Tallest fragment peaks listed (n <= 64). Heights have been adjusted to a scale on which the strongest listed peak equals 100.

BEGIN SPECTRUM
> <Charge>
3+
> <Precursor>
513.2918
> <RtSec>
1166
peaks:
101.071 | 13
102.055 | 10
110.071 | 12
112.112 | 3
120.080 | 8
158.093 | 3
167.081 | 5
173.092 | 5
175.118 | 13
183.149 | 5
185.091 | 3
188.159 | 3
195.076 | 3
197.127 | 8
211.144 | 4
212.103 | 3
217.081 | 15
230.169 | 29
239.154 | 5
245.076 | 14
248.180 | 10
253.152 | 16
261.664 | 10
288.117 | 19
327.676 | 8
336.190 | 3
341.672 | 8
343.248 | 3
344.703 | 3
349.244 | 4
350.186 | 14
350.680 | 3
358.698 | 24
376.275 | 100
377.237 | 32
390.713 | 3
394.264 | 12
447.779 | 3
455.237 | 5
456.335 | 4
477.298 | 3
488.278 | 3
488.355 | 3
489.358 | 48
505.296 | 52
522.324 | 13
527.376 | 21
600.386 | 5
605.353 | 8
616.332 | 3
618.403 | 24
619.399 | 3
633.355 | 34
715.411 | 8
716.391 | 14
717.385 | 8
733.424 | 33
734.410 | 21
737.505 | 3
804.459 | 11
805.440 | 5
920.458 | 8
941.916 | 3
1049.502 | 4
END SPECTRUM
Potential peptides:
* (tmt)-FQQTADELK(tmt), near certain, 99%
Error: -1.2 ppm | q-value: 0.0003 | Observed mass: 1536.854 Da | Order not fixed by the main ion series: none
Fragment matches:
immonium Q	101.071
immonium E	102.055
immonium F	120.080
internal TA	173.092
internal DE-CO	217.081
whole tag	230.169
internal DE	245.076
internal TAD	288.117
a1	349.244
y4-NH3²⁺	358.698
y1	376.275
b1	377.237
a2	477.298
b2-NH3	488.278
y2	489.358
b2	505.296
y3-H2O	600.386
a3	605.353
b3-NH3	616.332
y3	618.403
b3	633.355
y4-H2O	715.411
b4-H2O	716.391
b4-NH3	717.385
y4	733.424
b4	734.410
y5	804.459
b5	805.440
b6	920.458
b7	1049.502

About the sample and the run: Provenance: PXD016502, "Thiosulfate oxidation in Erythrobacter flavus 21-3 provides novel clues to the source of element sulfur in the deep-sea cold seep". The material is from Qipengyuania flava. Conditions of this sample: strain: 21-3; genome: CP032228; material: cells; genotype: wild type; medium: 2216E marine broth in artificial seawater. The peptides come from proteins digested with trypsin. Recorded with HCD fragmentation (instrument: Q Exactive Plus).